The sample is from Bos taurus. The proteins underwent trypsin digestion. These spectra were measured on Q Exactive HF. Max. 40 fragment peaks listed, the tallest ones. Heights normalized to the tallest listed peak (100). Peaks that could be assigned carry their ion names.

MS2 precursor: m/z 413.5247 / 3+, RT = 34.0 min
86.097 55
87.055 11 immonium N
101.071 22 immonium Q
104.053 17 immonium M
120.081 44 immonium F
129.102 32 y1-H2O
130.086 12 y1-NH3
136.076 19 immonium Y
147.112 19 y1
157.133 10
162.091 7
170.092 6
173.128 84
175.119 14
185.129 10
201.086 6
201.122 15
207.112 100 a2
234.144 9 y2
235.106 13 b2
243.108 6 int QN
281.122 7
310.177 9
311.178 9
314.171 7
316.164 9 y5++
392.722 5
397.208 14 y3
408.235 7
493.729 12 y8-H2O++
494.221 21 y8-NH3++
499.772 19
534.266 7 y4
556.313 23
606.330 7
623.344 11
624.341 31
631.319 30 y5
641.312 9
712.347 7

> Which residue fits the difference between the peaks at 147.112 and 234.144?
Peak-to-peak difference 87.032; matches serine (S), residue mass 87.032.

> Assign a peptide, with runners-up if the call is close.
1. SFQNMPHYSK	firm